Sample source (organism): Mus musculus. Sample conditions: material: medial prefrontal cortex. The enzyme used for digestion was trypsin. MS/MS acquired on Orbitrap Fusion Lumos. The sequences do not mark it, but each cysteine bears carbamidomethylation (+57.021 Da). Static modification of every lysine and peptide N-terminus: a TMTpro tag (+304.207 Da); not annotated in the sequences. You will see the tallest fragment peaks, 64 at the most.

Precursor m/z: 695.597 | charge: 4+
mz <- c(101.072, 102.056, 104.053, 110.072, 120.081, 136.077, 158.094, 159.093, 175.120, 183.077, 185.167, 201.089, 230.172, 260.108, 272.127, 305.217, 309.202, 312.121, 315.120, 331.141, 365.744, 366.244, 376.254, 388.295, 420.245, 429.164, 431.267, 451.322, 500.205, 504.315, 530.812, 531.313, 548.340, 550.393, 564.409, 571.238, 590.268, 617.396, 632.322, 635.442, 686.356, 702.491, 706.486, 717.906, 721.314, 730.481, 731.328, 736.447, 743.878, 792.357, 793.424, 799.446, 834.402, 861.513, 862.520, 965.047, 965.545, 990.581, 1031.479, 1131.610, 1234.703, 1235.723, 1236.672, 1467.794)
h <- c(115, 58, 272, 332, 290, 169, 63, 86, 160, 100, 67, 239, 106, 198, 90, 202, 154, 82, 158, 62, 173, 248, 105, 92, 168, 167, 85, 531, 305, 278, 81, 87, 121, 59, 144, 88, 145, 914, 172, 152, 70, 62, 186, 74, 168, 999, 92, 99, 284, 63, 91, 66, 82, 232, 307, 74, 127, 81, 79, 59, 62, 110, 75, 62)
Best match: DPDCFKDVVNM[Oxidation]LMYHDR [99%]
Mods: oxidation on M11
Molecular formula: C108[13C]14H189N27[15N]4O36S3
Explained intensity: 26%
Bond coverage: 10 of 16
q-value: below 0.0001
Source protein: Glycogen phosphorylase, brain form (Pygb, Q8CI94)
Position in protein: 755-771
Residues the ladder does not order: P2-D3, F5-K6, V9-M11, Y14-D16
Ions assigned: 175.120 -> y1, 590.268 -> y4, 721.314 -> y5, 834.402 -> y6, 420.245 -> b1, 632.322 -> b3, 792.357 -> b4, 686.356 -> b6(2+), 743.878 -> b7(2+), 793.424 -> b8(2+), 158.094 -> y1-17, 1031.479 -> y8-64, 104.053 -> imm M, 110.072 -> imm H, 120.081 -> imm F, 136.077 -> imm Y, 305.217 -> whole tag